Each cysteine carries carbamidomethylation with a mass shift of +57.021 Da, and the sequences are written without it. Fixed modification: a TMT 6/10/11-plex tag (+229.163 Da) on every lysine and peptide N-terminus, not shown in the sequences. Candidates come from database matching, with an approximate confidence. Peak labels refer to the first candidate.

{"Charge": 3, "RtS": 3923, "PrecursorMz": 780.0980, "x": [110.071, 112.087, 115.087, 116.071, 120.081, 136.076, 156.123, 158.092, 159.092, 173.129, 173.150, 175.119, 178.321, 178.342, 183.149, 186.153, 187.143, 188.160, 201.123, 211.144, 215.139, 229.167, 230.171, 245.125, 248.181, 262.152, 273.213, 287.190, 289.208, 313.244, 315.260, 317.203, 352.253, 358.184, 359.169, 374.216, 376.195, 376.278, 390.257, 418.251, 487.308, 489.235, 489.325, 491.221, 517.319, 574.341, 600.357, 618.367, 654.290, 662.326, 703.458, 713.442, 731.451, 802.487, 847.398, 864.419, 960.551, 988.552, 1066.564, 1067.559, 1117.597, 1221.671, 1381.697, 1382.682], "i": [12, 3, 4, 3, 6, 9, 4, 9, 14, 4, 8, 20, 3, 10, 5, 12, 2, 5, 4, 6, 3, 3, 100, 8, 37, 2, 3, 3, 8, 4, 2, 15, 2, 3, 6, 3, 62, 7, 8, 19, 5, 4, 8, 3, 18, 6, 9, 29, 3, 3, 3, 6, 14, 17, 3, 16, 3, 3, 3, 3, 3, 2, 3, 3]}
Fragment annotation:
- y1, 175.119
- y2, 262.152
- y4, 376.195
- y5, 491.221
- y6, 654.290
- y8, 864.419
- y9, 1221.671
- b1, 317.203
- b2, 418.251
- b3, 517.319
- b4, 618.367
- b5, 731.451
- b6, 802.487
- y1-17, 158.092
- y2-17, 245.125
- y4-18, 358.184
- y4-17, 359.169
- y8-17, 847.398
- b4-18, 600.357
- b5-18, 713.442
- a1, 289.208
- a2, 390.257
- a3, 489.325
- a5, 703.458
- internal TV-28, 173.129
- internal PL-28, 183.149
- internal TL-28, 187.143
- internal TV, 201.123
- internal PL, 211.144
- internal TL, 215.139
- internal EK, 487.308
- internal PLYD, 489.235
- immonium R-17, 112.087
- immonium Y, 136.076
- immonium W, 159.092
- tag ion, 230.171
Possible identities:
1) STVTLAWEKPLYDGGSR (prob. 0.99)
Molecular formula: C100[13C]8H170N24[15N]2O31; Theoretical neutral mass: 2337.2734 Da; Precursor mass error: -0.5 ppm; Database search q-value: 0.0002; Protein match: Titin (TTN, Q8WZ42); Residues: 30576-30592; Taxon: Homo sapiens; Precursor neutral mass: 2337.272 Da; Order not shown by the fragments: W7-E8, P10-L11

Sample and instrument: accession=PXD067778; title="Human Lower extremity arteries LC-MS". Sample source (organism): Homo sapiens. The study screens proteins in lower extremity arteries from patients with type 2 diabetes and from non-diabetic controls to find therapeutic targets for diabetic vascular complications. Three diabetic and three control artery samples, obtained at amputation, were labelled with a 6-plex TMT and measured together in repeated injections. Recorded for this sample: material: lower extremity artery. Protease used: trypsin. Acquisition details: instrument TripleTOF 5600, fragmentation HCD.